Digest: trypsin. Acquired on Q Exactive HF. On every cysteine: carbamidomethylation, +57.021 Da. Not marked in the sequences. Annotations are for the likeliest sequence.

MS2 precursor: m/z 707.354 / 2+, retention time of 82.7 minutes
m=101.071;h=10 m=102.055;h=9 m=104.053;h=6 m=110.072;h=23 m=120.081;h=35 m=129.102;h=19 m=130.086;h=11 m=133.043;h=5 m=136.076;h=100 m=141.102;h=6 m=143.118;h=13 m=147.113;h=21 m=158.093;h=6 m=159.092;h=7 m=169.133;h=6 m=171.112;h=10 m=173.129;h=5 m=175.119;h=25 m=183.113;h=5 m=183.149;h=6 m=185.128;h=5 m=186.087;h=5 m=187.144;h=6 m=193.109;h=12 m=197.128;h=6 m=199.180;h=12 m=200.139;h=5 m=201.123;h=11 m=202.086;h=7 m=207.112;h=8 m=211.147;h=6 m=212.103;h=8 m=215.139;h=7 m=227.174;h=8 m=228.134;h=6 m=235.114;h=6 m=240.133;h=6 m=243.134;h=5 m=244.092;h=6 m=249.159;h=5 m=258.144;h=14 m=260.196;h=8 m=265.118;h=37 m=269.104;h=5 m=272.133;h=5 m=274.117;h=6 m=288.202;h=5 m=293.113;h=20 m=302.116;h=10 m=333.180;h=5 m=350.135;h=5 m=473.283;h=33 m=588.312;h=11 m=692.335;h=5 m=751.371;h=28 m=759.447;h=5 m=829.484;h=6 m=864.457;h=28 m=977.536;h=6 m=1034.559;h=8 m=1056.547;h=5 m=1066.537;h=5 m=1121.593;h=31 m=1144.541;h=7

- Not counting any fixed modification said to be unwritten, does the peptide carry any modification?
  The answer is no.

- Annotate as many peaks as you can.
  [(136.076, "imm. Y"), (265.118, "a2"), (473.283, "y4"), (1121.593, "y10"), (864.457, "y7"), (751.371, "y6"), (175.119, "y1"), (293.113, "b2"), (258.144, "SGL internal"), (143.118, "GL-28 internal"), (199.180, "LL-28 internal"), (588.312, "y5"), (171.112, "GL internal"), (102.055, "imm. E"), (227.174, "LL internal"), (1034.559, "y9"), (228.134, "IN internal"), (158.093, "y1-17"), (240.133, "SGL-18 internal"), (977.536, "y8"), (200.139, "IN-28 internal"), (272.133, "y2-17"), (185.128, "AI internal"), (350.135, "YDA internal")]

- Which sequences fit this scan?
  YESGLLYDAINR [confident, 99%]

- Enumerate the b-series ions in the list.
  b2.

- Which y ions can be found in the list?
  y1, y4, y5, y6, y7, y8, y9 and y10.

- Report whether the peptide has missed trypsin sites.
  No site was missed.